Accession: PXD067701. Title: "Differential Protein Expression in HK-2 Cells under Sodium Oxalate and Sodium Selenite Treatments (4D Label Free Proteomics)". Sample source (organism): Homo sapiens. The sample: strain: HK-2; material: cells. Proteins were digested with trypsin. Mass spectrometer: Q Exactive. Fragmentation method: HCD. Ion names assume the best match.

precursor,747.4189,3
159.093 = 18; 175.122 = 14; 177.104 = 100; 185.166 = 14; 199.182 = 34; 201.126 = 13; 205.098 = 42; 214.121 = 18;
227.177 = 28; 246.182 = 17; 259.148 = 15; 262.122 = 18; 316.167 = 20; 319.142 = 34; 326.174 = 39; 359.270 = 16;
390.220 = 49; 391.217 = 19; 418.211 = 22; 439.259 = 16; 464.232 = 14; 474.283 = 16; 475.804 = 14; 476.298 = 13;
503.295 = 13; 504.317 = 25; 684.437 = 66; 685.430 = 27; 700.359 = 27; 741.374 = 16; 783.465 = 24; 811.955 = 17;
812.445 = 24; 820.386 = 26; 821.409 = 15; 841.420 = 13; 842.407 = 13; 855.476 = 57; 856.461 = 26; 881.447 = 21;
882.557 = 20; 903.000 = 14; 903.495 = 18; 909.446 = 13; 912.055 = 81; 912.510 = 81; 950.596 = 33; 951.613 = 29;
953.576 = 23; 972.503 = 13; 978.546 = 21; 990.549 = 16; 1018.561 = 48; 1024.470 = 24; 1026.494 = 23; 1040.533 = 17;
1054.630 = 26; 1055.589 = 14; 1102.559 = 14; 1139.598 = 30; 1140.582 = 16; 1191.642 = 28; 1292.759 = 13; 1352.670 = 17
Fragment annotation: a2 = 177.104 | y6 = 684.437 | y16^2+ = 855.476 | y20^2+ = 1018.561 | b2 = 205.098 | PLD internal = 326.174 | b4 = 319.142 | y10 = 1054.630 | b5 = 418.211 | y8 = 882.557 | y17-NH3^2+ = 903.495 | GGV internal = 214.121 | b3 = 262.122 | y2 = 246.182 | y15^2+ = 811.955 | y3 = 359.270 | PLDL internal = 439.259 | y4 = 474.283 | y17-H2O^2+ = 903.000 | y12 = 1292.759
Candidate sequences:
  GFGGVLSC(+57.02)GLTHTAVVPLDLVK (99%)
Modified residues: carbamidomethylation on C8
Formula: C101H166N26O29S
Precursor error: +14.0 ppm
Share of listed intensity explained: 37%
Backbone bonds with an ion: 13 of 21
Precursor neutral mass: 2239.235 Da